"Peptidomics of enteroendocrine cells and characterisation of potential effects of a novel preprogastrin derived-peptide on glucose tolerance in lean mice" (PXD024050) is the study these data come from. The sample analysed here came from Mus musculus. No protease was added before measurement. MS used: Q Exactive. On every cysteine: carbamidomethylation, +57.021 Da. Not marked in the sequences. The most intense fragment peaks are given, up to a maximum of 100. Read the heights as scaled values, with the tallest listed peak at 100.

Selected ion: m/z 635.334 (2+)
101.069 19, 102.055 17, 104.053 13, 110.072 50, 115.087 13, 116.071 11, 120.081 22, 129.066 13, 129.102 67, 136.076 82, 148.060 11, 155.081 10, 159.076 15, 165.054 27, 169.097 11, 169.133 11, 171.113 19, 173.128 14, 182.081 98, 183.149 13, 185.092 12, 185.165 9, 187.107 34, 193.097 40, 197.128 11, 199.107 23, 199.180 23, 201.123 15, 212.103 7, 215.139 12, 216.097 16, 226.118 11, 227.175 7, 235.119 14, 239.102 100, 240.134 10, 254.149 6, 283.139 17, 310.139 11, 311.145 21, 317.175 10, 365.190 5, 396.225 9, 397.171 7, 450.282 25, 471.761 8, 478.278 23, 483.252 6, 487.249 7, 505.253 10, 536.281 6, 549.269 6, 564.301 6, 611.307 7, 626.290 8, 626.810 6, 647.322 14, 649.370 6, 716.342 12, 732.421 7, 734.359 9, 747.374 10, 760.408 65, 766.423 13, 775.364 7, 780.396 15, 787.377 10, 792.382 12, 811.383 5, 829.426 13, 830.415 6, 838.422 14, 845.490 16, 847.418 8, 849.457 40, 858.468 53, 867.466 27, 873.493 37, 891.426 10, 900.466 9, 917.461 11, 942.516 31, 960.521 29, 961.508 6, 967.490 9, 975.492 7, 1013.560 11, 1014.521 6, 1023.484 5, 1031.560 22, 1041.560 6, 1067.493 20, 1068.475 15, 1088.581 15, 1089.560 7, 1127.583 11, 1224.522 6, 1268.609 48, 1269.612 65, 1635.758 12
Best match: ILNHPGQISAGY
How sure: very high
Also possible: none close
Monoisotopic mass: 1268.6513 Da | Explained intensity: 39% | Backbone bonds with an ion: 7 of 11 | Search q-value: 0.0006 | Order not shown by the fragments: N3-H4, P5-Q7
Fragment ions:
182.081 y1
239.102 y2
310.139 y3
397.171 y4
792.382 y8
227.175 b2
478.278 b4
760.408 b7
873.493 b8
960.521 b9
1031.560 b10
1088.581 b11
775.364 y8-NH3
942.516 b9-H2O
471.761 b9-H2O(2+)
536.281 b11-NH3(2+)
199.180 a2
450.282 a4
216.097 int(SAG)
283.139 int(PGQ)
365.190 int(LNH)
396.225 int(PGQI)
483.252 int(PGQIS)
101.069 Q immonium
110.072 H immonium
136.076 Y immonium